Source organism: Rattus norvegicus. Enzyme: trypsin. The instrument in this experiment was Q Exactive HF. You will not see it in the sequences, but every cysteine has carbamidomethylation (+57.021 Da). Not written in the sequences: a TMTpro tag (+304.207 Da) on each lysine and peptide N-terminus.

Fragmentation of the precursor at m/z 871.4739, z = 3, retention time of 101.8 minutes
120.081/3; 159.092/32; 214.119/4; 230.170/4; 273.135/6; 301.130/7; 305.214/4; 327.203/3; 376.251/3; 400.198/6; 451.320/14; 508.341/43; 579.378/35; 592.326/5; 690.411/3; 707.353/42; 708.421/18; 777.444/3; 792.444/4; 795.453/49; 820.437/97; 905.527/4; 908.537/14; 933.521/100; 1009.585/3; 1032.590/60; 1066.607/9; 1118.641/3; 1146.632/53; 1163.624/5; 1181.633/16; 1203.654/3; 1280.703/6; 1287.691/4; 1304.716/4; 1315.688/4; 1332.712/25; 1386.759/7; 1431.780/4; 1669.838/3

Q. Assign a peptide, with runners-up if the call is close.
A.
  ATDDIIVNWVN(deam)GTLSEAGK, 99%

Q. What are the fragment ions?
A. 159.092 -> immonium W; 214.119 -> VN internal; 273.135 -> NW-CO internal; 301.130 -> NW internal; 305.214 -> whole tag; 327.203 -> IVN internal; 376.251 -> b1; 400.198 -> VNW internal; 451.320 -> y1; 508.341 -> y2; 579.378 -> y3; 592.326 -> b3; 690.411 -> y4-H2O; 707.353 -> b4; 708.421 -> y4; 777.444 -> y5-H2O; 792.444 -> a5; 795.453 -> y5; 820.437 -> b5; 905.527 -> a6; 908.537 -> y6; 933.521 -> b6; 1009.585 -> y7; 1032.590 -> b7; 1066.607 -> y8; 1118.641 -> a8; 1146.632 -> b8; 1163.624 -> y9-H2O; 1181.633 -> y9; 1280.703 -> y10; 1304.716 -> a9; 1315.688 -> b9-NH3; 1332.712 -> b9; 1431.780 -> b10

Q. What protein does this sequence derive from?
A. Plastin-3 (Pls3, Q63598), residues 519 to 537.

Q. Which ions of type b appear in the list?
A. b1, b3, b4, b5, b6, b7, b8, b9 and b10.